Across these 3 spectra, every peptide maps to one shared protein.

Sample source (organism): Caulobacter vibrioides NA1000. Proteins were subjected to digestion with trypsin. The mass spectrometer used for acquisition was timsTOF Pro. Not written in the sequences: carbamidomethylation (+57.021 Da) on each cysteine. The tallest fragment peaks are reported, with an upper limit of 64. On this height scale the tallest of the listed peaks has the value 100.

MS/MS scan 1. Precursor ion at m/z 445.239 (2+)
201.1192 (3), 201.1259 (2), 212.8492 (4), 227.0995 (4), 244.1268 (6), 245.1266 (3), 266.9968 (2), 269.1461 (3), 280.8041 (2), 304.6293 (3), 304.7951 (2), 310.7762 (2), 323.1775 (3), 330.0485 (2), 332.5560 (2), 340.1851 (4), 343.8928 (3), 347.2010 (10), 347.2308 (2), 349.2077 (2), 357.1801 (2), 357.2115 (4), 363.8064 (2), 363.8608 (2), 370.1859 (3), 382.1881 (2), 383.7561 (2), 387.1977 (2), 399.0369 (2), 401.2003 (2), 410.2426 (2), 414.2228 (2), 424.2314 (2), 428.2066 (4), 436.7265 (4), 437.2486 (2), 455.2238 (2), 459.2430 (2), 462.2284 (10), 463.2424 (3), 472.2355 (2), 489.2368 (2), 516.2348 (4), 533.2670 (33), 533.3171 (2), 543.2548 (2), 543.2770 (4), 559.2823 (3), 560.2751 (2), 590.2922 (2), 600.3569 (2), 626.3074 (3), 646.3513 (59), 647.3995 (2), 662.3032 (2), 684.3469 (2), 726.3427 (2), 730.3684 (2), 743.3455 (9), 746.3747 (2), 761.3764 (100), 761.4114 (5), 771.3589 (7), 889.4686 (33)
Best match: KDLADTAR, 0.99
Explained peaks: y7 (761.38), y6 (646.35), y5 (533.27), prec (889.47), y3 (347.20), y4 (462.23), b2 (244.13), b2-NH3 (227.10), b5 (543.28), prec-NH3++ (436.73), y5-NH3 (516.23), b3-NH3 (340.19), b3 (357.21), b6-H2O (626.31), internal LADT (401.20), b4-H2O (410.24)

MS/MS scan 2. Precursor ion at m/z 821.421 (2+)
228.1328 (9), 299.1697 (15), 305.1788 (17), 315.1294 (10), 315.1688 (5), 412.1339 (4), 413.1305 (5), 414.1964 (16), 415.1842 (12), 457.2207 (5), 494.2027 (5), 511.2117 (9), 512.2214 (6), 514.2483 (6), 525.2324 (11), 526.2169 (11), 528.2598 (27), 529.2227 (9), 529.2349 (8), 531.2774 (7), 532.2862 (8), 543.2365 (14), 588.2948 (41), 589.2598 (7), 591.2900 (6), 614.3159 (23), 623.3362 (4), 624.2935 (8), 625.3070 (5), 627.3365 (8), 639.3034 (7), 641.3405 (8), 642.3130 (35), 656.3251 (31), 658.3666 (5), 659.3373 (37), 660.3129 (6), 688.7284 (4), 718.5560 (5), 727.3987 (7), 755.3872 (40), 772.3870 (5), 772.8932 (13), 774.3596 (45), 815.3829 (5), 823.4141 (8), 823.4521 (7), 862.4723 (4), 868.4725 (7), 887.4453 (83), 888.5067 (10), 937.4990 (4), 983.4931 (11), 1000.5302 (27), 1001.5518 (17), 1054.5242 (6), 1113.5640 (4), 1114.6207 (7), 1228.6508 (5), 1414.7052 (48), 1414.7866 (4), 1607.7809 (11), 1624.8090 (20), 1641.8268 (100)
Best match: VQADDLILDAGPESAK, 0.99
Explained peaks: prec (1641.83), y9 (887.45), y14 (1414.71), y8 (774.36), y6 (588.29), b7 (755.39), y7 (659.34), b6 (642.31), y10 (1000.53), a6 (614.32), y3 (305.18), b4 (414.20), b3 (299.17), b9 (983.49), internal QAD (315.13), b5-H2O (511.21), b2 (228.13), b5 (529.22), b6-H2O (624.29), a7 (727.40), y5 (531.28), b8 (868.47), y5-NH3 (514.25), b10 (1054.52), y12 (1228.65)

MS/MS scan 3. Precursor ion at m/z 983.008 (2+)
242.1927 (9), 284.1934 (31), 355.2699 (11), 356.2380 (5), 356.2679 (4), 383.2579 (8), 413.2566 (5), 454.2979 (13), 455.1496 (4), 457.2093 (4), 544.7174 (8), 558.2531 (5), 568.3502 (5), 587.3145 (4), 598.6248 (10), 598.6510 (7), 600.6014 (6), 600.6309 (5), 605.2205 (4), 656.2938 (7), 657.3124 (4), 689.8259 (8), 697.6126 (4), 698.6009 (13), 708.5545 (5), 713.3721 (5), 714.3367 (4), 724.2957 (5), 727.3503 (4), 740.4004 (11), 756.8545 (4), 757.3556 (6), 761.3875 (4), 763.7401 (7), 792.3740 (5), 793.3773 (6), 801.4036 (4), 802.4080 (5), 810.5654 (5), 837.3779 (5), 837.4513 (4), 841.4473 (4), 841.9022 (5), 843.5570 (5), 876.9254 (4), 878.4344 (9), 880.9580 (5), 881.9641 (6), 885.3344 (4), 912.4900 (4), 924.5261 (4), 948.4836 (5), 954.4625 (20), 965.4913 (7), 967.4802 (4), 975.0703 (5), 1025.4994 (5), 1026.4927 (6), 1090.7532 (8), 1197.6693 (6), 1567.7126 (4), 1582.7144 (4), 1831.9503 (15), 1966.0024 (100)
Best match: IVAVAGGGDTVAALNHAGVSAD, 0.99
Explained peaks: b3 (284.19), y10 (954.46), b21 (1831.95), b5 (454.30), a4 (355.27), b9 (740.40), b4 (383.26), y7 (656.29), b7 (568.35), y11 (1025.50), b20++ (880.96), b19++ (837.45), y20++ (876.93), b10 (841.45), y18 (1582.71)

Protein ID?
Phosphoglycerate kinase (pgk, B8H4J9).

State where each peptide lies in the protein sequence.
KDLADTAR (240-247), VQADDLILDAGPESAK (286-301), IVAVAGGGDTVAALNHAGVSAD (347-368).

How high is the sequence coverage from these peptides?
In residues: 46 of 396, or 12%.